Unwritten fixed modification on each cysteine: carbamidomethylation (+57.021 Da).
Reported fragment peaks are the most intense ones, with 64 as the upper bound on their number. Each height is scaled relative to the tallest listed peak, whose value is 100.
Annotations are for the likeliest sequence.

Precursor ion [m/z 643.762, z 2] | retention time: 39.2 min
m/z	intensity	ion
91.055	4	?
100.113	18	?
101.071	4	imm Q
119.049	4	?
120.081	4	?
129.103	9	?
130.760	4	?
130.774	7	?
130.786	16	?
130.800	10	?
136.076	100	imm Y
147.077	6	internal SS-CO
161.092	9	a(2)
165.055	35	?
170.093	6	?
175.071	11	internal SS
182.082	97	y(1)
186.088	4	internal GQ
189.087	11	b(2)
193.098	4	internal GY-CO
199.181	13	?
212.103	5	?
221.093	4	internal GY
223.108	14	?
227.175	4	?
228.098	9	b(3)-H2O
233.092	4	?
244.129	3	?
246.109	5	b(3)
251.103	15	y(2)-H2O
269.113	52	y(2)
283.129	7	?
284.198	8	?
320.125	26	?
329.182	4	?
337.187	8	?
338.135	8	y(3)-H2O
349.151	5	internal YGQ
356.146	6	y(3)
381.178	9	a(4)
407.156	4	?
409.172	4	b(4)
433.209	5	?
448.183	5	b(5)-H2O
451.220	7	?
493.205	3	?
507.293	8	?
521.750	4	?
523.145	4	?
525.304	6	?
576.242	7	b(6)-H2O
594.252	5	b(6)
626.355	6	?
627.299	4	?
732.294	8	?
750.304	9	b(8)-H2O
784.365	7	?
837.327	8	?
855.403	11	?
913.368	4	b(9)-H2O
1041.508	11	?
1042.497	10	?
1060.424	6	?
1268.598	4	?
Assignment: TSGYGQSSYSSY - 0.99
Formula: C55H75N13O23 | Cleavages seen: 7 of 11 | Protein match: RNA-binding protein FUS (FUS, P35637) | Protein positions: 47-58 | Order taken from the database: T1-S2, G5-Q6, S7-Y9

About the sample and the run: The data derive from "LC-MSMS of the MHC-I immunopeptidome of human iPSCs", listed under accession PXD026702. Sample species: Homo sapiens. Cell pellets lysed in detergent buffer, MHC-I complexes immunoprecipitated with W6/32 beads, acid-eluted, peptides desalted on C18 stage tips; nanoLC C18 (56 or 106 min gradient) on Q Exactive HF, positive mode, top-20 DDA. These peptides were analyzed without prior protease digestion. Measurements were performed with Q Exactive HF as the instrument.